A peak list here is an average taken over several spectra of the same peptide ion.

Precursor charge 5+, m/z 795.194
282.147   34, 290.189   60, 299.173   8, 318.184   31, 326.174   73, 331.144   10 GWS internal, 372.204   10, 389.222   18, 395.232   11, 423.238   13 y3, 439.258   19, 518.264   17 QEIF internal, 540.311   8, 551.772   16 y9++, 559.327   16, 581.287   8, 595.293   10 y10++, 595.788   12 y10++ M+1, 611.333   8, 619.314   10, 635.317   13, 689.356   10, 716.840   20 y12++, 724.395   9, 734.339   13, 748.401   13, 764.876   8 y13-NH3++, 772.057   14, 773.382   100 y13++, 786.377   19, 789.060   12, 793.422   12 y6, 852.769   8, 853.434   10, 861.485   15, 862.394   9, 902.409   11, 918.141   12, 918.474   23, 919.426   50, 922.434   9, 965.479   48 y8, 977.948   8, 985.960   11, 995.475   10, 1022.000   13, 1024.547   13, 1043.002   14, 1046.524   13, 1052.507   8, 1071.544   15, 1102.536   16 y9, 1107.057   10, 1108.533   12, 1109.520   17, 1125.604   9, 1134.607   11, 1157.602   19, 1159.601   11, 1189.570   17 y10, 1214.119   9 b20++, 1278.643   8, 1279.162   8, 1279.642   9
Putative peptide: VM[Oxidation]QYRDDGYLPEALLN[Deamidated]YLVRLGWSHGDQEIFTR (about even)

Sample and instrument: This sample is of Escherichia coli origin. Fragment ions were generated by HCD.